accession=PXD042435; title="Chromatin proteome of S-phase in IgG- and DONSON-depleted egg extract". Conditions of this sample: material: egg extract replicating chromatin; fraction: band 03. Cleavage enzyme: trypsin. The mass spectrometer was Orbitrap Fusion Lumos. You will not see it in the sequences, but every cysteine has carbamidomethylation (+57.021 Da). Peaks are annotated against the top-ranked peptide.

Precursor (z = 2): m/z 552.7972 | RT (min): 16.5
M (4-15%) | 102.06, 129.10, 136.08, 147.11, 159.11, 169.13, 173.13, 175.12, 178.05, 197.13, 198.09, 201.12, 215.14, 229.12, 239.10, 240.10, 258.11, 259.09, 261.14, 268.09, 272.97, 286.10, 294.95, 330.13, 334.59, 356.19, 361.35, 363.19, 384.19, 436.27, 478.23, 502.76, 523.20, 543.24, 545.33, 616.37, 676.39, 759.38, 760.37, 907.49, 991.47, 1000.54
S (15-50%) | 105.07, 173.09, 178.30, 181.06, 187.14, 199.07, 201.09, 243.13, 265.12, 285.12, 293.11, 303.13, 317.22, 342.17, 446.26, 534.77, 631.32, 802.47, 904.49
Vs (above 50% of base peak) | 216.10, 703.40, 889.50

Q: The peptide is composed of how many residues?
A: 11 residues.

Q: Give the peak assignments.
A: E immonium 102.06 | y(1)-H2O 129.10 | y(1) 147.11 | b(2)-H2O 198.09 | b(2)-NH3 199.07 | internal VE-CO 201.12 | b(2) 216.10 | internal VE 229.12 | b(3)-H2O 285.12 | b(3)-NH3 286.10 | b(3) 303.13 | y(3) 317.22 | b(4)-H2O 384.19 | y(4) 446.26 | b(6)-NH3 543.24 | y(5) 545.33 | y(6) 616.37 | y(7) 703.40 | y(8) 802.47 | y(9) 889.50 | y(10)-NH3 1000.54

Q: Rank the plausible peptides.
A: SQSVSAVEGLK (99%)

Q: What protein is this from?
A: Treslin-like isoform X1 (ticrr.S, A0A8J0UVC8), residues 911 to 921; the same sequence is also encoded elsewhere (other genes: 1).

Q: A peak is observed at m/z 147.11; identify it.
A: m/z 147.11 is y(1): the last residue (K), charge 1+.

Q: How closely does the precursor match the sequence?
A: Compared with the calculated m/z (552.7984), the error amounts to -2.2 ppm.